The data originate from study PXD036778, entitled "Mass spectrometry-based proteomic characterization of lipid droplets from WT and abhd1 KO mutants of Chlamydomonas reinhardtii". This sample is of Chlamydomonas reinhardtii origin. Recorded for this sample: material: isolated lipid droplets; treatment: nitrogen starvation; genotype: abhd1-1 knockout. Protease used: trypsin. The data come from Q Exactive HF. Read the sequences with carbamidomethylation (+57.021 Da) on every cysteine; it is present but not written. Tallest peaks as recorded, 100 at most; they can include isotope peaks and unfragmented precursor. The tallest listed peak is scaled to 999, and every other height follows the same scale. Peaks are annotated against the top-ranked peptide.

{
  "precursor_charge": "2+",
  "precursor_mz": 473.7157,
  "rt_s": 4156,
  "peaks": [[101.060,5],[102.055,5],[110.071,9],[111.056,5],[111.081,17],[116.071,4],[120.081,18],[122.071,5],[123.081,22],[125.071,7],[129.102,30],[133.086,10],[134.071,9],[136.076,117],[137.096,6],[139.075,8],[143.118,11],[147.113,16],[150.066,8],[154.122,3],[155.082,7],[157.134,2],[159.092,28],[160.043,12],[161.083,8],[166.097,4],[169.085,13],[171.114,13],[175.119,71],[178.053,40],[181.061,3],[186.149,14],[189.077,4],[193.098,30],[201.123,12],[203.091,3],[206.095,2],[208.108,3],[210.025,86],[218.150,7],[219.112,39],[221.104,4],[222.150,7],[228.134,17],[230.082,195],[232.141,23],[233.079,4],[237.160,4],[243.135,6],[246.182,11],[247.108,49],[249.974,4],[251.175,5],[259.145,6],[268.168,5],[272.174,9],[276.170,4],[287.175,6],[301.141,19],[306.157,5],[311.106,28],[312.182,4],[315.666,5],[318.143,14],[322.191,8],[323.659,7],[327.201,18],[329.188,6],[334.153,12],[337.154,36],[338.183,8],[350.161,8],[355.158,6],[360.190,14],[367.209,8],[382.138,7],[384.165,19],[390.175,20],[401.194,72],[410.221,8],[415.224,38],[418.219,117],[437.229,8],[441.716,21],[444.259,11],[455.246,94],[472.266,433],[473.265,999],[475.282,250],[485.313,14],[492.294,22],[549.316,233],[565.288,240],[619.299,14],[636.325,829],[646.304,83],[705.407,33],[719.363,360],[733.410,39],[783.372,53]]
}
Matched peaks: imm F (120.081) | imm Y (136.076) | imm W (159.092) | y1 (175.119) | int. AF (219.112) | y2 (232.141) | b2-CH4SO (247.108) | int. FW-CO (306.157) | b2 (311.106) | b3-CH4SO (318.143) | int. FW (334.153) | y3-NH3 (401.194) | y3 (418.219) | parent-CH4SO++ (441.716) | y4 (565.288) | y5-NH3 (619.299) | y5 (636.325) | y6-CH4SO (719.363)
Top hit: YM[+15.9949]AFWGR
Confidence in the match: confident
Mods: oxidation on M2
Molecular formula: C45H59N11O10S
Monoisotopic mass: 945.4167 Da
Precursor error: +0.1 ppm
Cleavages seen: 5 of 6
From protein: Phospholipid/glycerol acyltransferase domain-containing protein (CHLRE_17g707300v5, A0A2K3CPD5)
Protein positions: 83-89
Precursor neutral mass: 945.417 Da
Residues the ladder does not order: Y1-M2